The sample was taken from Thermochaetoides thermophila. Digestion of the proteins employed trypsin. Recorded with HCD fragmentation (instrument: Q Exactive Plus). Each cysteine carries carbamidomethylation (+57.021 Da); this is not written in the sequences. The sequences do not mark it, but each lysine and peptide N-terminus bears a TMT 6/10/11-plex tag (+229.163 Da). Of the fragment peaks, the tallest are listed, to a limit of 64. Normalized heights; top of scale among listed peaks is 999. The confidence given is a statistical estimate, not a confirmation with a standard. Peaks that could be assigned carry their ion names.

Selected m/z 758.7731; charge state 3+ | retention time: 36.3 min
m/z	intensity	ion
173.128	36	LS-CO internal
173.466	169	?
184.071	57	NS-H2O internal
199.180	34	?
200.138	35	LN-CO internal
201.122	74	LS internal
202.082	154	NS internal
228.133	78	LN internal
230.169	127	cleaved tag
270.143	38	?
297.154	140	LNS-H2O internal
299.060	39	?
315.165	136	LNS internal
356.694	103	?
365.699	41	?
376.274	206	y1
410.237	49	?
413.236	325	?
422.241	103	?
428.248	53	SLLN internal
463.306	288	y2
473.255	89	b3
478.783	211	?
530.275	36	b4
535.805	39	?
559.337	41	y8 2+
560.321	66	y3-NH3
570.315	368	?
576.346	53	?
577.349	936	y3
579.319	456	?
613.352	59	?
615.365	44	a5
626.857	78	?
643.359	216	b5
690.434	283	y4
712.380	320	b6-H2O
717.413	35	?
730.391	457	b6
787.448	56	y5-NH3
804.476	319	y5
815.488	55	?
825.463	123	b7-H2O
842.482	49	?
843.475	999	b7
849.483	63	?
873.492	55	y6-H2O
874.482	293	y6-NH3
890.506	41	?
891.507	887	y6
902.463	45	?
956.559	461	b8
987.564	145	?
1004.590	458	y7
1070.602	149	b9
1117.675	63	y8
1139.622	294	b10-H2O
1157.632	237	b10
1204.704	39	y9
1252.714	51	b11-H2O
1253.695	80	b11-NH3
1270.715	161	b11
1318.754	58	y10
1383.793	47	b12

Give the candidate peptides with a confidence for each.
AGDGLSLLNSLISNINSK
ID confidence: confident

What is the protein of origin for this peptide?
ATP-dependent DNA helicase II subunit 1 (CTHT_0032510, G0S575, Chaetomium thermophilum), residues 253 to 270.

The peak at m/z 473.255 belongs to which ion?
The peak at m/z 473.255 is b3: the first 3 residues (AGD), charge 1+.

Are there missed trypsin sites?
None.

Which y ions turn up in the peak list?
y1, y2, y3, y4, y5, y6, y7, y8, y9 and y10.